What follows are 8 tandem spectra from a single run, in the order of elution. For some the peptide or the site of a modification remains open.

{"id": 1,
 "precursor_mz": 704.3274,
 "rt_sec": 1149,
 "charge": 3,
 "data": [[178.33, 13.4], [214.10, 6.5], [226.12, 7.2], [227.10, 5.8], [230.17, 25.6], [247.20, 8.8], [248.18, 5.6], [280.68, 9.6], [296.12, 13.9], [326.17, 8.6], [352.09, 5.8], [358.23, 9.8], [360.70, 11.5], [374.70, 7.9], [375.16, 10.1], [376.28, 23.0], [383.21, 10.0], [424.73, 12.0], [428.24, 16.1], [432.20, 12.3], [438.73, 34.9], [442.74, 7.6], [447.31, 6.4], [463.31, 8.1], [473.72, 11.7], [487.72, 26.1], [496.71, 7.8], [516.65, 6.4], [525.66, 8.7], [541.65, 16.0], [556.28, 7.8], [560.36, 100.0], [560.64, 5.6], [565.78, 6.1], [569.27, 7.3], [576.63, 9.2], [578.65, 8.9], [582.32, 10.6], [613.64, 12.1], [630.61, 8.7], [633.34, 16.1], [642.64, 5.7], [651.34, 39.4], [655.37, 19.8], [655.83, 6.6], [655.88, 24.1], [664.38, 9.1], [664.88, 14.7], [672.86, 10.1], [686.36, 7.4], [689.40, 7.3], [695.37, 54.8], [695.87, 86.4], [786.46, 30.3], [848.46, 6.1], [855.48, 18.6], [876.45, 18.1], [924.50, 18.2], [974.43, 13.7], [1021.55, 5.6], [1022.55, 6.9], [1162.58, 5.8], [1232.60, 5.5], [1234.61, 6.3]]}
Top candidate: [+229.1629]-QSHS[+79.9663]PQPSS[+79.9663]PEPSK[+229.1629] [very likely]; alternatively [+229.1629]-QSHS[+79.9663]PQPS[+79.9663]SPEPSK[+229.1629] [long shot]
Error: +3.1 ppm
Bond coverage: 9 of 13
Residues the ladder does not order: S2-H3, P5-Q6, P7-S9
Labelled peaks, assuming the first: 560.36 = y3; 651.34 = b4-H3PO4; 438.73 = b6-H3PO4^2; 786.46 = y5; 487.72 = b6^2; 230.17 = tag ion; 376.28 = y1; 855.48 = y6-H3PO4; 876.45 = b6-H3PO4; 974.43 = b6; 582.32 = b3; 375.16 = b4^2; 358.23 = b1; 280.68 = y3^2; 326.17 = b4-H3PO4^2; 463.31 = y2; 374.70 = b5-H3PO4^2; 689.40 = y4; 569.27 = y8^2; 226.12 = int(PQ); 352.09 = int(PSS[+79.9663]); 227.10 = int(PE)

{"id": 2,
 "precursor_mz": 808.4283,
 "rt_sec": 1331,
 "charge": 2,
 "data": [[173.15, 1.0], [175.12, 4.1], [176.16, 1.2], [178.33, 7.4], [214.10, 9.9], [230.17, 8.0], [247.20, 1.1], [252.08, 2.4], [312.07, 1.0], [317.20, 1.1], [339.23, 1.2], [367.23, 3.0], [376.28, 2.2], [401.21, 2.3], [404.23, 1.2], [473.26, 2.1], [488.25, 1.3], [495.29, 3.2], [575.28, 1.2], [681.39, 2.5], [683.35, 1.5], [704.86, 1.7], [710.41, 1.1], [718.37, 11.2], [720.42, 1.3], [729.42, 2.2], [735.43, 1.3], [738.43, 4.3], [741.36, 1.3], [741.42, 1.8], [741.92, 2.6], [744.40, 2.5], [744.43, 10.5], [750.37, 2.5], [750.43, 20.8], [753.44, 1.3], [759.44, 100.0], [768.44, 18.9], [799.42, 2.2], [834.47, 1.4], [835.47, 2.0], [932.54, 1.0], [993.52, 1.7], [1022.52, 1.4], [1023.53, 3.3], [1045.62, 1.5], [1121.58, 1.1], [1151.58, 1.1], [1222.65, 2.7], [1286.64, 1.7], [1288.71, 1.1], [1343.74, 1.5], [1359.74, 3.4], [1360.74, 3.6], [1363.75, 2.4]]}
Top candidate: [+229.1629]-SSS[+79.9663]LK[+229.1629]SSPER [very likely]
Error: +2.3 ppm
Bond coverage: 8 of 9
Residues the ladder does not order: P8-E9
Labelled peaks: 759.44 = p-H3PO4^2; 230.17 = tag ion; 175.12 = y1; 401.21 = y3; 799.42 = p-H2O^2; 473.26 = b3-H3PO4; 1045.62 = y7; 488.25 = y4; 575.28 = y5; 404.23 = b2; 317.20 = b1; 932.54 = y6

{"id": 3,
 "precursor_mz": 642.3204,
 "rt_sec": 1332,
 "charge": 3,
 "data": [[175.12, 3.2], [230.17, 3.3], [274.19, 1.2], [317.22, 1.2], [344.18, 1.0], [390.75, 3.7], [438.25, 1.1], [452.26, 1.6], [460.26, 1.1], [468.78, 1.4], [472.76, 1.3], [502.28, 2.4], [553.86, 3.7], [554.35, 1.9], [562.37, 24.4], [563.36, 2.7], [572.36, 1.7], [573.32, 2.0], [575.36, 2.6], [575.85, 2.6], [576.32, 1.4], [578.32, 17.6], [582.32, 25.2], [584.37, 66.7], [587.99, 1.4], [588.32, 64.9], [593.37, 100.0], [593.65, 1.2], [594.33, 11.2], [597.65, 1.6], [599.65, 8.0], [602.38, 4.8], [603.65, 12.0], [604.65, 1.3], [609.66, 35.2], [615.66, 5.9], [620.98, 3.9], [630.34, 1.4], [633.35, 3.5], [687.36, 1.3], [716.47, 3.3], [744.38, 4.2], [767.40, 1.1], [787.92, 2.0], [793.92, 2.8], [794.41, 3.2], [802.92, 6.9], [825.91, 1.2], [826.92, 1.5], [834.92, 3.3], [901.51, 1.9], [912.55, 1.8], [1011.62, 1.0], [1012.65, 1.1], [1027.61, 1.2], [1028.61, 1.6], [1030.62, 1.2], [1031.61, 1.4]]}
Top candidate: [+229.1629]-GSQAGGGM[+15.9949]SS[+79.9663]FK[+229.1629]TR [toss-up]; alternatively [+229.1629]-GSQAGGGM[+15.9949]S[+79.9663]SFK[+229.1629]TR [toss-up]
Labelled peaks, assuming the first: 609.66 = p-H3PO4^3; 744.38 = b7; 620.98 = p-CH4SO^3; 390.75 = y4^2; 230.17 = tag ion; 175.12 = y1; 502.28 = b3; 573.32 = b4; 468.78 = y6-H3PO4^2; 630.34 = b5; 687.36 = b6; 317.22 = y3^2

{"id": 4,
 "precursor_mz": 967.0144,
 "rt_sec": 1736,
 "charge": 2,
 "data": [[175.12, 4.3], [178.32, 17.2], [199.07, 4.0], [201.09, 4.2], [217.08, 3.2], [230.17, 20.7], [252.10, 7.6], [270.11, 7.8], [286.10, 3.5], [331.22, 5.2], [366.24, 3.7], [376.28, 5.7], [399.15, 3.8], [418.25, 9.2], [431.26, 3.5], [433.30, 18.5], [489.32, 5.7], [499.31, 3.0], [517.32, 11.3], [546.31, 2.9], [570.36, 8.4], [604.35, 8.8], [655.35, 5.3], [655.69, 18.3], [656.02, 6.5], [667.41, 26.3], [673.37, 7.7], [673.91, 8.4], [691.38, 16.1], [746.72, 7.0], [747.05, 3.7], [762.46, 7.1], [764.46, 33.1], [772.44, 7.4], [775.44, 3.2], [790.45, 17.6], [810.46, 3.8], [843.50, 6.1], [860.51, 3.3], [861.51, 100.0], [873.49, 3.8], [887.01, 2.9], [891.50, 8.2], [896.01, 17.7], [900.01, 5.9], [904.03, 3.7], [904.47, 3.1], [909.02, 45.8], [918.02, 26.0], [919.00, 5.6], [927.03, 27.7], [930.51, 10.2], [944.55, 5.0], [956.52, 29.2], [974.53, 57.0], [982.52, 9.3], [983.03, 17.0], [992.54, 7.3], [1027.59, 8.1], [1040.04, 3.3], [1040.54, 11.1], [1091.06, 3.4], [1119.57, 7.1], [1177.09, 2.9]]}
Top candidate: [+229.1629]-TSVSSVTT[+79.9663]PPPHGK[+229.1629] [near certain]
Error: +1.0 ppm
Bond coverage: 13 of 13
Residues the ladder does not order: none
Labelled peaks: 861.51 = y6; 974.53 = b8-H3PO4; 764.46 = y5; 667.41 = y4; 918.02 = p-H3PO4^2; 230.17 = tag ion; 433.30 = y2; 790.45 = b6; 691.38 = b5; 517.32 = b3; 418.25 = b2; 604.35 = b4; 570.36 = y3; 891.50 = b7; 673.37 = b5-H2O; 772.44 = b6-H2O; 762.46 = a6; 376.28 = y1; 489.32 = a3; 331.22 = b1; 944.55 = y7-H3PO4; 873.49 = b7-H2O; 499.31 = b3-H2O

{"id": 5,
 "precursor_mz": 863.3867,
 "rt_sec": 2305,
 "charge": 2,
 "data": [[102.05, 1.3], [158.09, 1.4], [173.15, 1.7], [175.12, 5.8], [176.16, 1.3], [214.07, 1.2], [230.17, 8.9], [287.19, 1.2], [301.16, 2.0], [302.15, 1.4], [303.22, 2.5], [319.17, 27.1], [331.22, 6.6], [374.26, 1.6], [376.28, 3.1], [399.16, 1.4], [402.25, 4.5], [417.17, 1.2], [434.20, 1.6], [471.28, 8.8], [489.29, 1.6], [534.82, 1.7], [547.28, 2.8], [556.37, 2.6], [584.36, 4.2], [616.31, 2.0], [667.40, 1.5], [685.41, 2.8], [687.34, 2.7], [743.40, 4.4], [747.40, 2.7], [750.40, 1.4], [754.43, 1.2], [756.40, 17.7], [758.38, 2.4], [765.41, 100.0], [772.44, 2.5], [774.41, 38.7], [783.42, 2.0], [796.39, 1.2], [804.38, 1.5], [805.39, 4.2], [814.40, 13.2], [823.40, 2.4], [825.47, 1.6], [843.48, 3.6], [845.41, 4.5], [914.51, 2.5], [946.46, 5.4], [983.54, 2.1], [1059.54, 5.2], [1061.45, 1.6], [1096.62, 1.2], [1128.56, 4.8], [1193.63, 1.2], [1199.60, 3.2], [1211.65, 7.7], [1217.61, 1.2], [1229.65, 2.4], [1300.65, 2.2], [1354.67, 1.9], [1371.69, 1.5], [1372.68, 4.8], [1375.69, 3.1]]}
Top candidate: [+229.1629]-TAS[+79.9663]LTSAAS[+79.9663]IDGSR [near certain]
Error: +0.1 ppm
Bond coverage: 6 of 13
Residues the ladder does not order: S3-S9, G12-S13
Labelled peaks: 319.17 = y3; 814.40 = p-H3PO4^2; 230.17 = tag ion; 471.28 = b3-H3PO4; 331.22 = b1; 175.12 = y1; 946.46 = y10-H3PO4; 1059.54 = y11-H3PO4; 402.25 = b2; 845.41 = y9-H3PO4; 584.36 = b4-H3PO4; 843.48 = b7-H3PO4; 685.41 = b5-H3PO4; 547.28 = y5; 687.34 = y7-H3PO4; 303.22 = a1; 914.51 = b8-H3PO4; 772.44 = b6-H3PO4; 758.38 = y8-H3PO4; 616.31 = y6-H3PO4; 301.16 = y3-H2O; 434.20 = y4; 374.26 = a2; 302.15 = y3-NH3; 158.09 = y1-NH3; 417.17 = y4-NH3

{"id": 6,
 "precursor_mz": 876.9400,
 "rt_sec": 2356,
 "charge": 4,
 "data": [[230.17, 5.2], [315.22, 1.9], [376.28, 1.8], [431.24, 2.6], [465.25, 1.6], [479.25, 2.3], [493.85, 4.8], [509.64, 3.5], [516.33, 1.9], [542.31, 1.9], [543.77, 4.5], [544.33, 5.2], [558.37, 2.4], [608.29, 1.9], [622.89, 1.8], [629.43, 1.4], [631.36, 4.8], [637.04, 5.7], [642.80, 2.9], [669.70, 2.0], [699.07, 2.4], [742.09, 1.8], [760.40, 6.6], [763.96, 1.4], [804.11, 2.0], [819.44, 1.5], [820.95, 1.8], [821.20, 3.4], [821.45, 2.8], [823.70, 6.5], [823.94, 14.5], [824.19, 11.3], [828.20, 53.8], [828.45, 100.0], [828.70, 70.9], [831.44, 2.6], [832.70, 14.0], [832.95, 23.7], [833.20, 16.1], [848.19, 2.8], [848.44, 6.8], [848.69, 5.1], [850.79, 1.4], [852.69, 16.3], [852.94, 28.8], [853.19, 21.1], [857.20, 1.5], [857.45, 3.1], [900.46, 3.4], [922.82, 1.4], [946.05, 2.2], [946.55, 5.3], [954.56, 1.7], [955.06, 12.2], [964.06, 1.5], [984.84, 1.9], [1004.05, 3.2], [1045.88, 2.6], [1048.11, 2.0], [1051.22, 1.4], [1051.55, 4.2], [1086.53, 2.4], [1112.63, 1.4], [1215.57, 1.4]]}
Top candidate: [+229.1629]-GGSISEAS[+79.9663]GEESVPLGDRGS[+79.9663]QEK[+229.1629]PRK[+229.1629] [likely]; alternatively [+229.1629]-GGSISEAS[+79.9663]GEES[+79.9663]VPLGDRGSQEK[+229.1629]PRK[+229.1629] [long shot]
Labelled peaks, assuming the first: 760.40 = b6; 230.17 = tag ion; 544.33 = b4; 493.85 = y4^2; 631.36 = b5; 900.46 = b8-H3PO4; 431.24 = b3; 831.44 = b7; 1086.53 = b10-H3PO4; 558.37 = y5^2; 315.22 = y3^2; 516.33 = a4; 376.28 = y1; 954.56 = y13-H3PO4^2; 1215.57 = b11-H3PO4; 629.43 = y3

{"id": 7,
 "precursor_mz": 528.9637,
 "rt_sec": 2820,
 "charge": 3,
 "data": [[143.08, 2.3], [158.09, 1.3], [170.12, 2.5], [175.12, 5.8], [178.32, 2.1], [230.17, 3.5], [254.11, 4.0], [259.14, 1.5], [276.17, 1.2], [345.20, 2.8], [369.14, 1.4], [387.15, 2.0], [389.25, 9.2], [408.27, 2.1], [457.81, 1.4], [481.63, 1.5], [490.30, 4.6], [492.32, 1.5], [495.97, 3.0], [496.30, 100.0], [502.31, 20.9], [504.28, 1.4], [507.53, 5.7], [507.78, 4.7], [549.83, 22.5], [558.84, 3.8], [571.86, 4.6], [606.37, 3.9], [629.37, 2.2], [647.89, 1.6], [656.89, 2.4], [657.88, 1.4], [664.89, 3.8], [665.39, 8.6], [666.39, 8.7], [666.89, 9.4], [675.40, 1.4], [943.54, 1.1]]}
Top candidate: [+229.1629]-DLK[+229.1629]VS[+79.9663]DITR [near certain]
Error: +0.2 ppm
Bond coverage: 7 of 8
Residues the ladder does not order: L2-K3
Labelled peaks: 496.30 = p-H3PO4^3; 549.83 = b6-H3PO4^2; 389.25 = y3; 175.12 = y1; 571.86 = y8-H3PO4^2; 606.37 = b7-H3PO4^2; 230.17 = tag ion; 345.20 = b1; 656.89 = b8-H3PO4^2; 408.27 = b3^2; 492.32 = b5-H3PO4^2; 259.14 = y2-NH3; 457.81 = b4^2; 504.28 = y4; 158.09 = y1-NH3; 276.17 = y2

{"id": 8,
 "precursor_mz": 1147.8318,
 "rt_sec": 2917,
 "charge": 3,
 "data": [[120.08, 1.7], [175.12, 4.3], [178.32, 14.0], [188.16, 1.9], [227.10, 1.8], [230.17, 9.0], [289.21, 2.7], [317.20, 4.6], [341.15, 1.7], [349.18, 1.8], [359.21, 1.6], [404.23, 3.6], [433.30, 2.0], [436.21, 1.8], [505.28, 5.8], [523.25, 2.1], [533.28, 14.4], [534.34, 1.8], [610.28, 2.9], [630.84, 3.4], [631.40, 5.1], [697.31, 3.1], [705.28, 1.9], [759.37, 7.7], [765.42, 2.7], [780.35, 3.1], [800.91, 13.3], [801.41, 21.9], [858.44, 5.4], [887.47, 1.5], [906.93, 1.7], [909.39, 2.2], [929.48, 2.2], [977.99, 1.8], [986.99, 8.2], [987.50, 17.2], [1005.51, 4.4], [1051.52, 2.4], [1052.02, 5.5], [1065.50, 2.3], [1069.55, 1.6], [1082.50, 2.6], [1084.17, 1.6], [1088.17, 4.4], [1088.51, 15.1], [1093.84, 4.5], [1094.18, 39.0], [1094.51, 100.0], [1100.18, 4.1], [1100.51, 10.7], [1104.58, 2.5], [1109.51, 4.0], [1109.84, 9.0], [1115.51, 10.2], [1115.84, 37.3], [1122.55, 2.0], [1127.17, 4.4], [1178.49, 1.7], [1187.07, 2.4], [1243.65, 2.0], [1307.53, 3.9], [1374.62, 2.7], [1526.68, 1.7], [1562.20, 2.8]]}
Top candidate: [+229.1629]-SSEPEVFVRPQDSIGDEAS[+79.9663]EEM[+15.9949]SSSSSSR [very likely]; alternatively [+229.1629]-SSEPEVFVRPQDSIGDEASEEM[+15.9949]S[+79.9663]SSSSSR [long shot]
Error: -0.9 ppm
Bond coverage: 18 of 28
Residues the ladder does not order: P4-E5, P10-D12, S13-G15, A18-M22
Labelled peaks, assuming the first: 801.41 = b12^2+i; 987.50 = b7-H2O; 533.28 = b3; 800.91 = b12^2; 230.17 = tag ion; 986.99 = b16^2; 759.37 = b5; 505.28 = a3; 1052.02 = b17^2+i; 858.44 = b6; 317.20 = b1; 1005.51 = b7; 175.12 = y1; 404.23 = b2; 630.84 = b9^2; 697.31 = y7; 780.35 = y8-CH4SO; 610.28 = y6; 289.21 = a1; 1104.58 = b8; 1051.52 = b17^2; 929.48 = b15^2; 909.39 = y9-CH4SO; 523.25 = y5; 1243.65 = b9-NH3; 977.99 = b16-H2O^2; 436.21 = y4; 349.18 = y3; 341.15 = int(PQD); 120.08 = imm. F

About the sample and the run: In terms of species, the sample is from Mus musculus. Conditions of this sample: strain: C57BL/6J; material: quadriceps muscle; extract: TiO2 phosphopeptide enrichment (acetyl-lysine flow-through); sex: male; mixed groups: young, aged, aged + Corylin, pooled reference. For digestion, trypsin was used. Source instrument: Orbitrap Fusion Lumos.